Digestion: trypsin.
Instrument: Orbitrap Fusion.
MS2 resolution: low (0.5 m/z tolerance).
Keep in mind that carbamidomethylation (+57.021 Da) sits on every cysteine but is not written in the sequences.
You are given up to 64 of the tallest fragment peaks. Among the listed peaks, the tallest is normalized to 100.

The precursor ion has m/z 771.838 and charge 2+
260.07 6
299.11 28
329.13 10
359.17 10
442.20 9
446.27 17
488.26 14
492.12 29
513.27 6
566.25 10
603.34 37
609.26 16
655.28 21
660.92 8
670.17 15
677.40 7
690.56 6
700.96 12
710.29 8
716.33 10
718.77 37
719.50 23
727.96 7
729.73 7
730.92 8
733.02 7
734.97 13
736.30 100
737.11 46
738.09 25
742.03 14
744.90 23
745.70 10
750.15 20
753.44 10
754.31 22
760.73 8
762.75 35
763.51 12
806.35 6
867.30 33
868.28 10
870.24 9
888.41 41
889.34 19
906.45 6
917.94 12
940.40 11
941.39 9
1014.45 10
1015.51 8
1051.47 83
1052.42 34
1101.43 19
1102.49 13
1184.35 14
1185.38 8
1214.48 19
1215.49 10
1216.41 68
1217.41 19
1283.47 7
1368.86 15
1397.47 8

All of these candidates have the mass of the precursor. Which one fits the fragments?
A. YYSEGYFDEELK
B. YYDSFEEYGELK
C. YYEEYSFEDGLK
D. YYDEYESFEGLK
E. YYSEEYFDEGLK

B, i.e. YYDSFEEYGELK. The counts of b and y ions that match are 6 for A, 11 for B, 5 for C, 8 for D and 6 for E.

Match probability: 0.99
Peak assignments:
m/z 260.07: y2
m/z 446.27: y4
m/z 609.26: y5
m/z 867.30: y7
m/z 1014.45: y8
m/z 1101.43: y9
m/z 1216.41: y10
m/z 690.56: y11²⁺
m/z 442.20: b3
m/z 1283.47: b10
m/z 299.11: a2
m/z 762.75: prec-H2O²⁺
m/z 868.28: y7 M+1
m/z 1102.49: y9 M+1
m/z 1217.41: y10 M+1